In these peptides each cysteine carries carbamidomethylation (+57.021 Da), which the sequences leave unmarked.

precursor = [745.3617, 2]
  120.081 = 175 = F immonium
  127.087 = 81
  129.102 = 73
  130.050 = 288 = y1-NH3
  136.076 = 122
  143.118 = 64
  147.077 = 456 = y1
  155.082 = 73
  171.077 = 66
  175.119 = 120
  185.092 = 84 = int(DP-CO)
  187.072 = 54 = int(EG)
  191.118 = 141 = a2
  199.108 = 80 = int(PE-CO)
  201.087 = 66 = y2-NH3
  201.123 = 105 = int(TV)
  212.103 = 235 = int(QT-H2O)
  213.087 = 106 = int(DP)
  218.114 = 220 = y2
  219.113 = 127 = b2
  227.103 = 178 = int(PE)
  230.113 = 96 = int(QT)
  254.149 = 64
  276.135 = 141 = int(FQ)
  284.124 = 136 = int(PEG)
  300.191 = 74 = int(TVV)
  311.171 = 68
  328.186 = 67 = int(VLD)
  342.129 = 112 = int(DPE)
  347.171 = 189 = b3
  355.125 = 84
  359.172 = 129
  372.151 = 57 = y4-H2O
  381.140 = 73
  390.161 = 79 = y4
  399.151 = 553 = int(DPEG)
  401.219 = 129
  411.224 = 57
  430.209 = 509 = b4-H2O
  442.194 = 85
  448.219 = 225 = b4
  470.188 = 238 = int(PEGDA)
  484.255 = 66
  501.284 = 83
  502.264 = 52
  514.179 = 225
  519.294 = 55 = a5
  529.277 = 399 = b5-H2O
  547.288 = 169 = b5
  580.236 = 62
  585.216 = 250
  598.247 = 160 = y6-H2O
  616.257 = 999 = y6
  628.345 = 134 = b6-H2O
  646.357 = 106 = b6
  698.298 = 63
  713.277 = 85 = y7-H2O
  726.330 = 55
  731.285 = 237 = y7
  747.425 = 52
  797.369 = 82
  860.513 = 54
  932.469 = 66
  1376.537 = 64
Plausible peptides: {"AFQTVVLDPEGDAQ": "confident, 99%"}
PTMs: none
Elemental formula: C65H100N16O24
Backbone bonds with an ion: 10 of 13
Source protein: Cartilage oligomeric matrix protein (COMP, P49747)
Protein positions: 533-546

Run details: Source organism: Homo sapiens. The sample: material: intervertebral disc; extract: 4M guanidine hydrochloride extract, tryptic peptides; fraction: high pH reversed-phase fraction 2. The digesting enzyme was trypsin. Instrument: Orbitrap Fusion Lumos; fragmentation: HCD.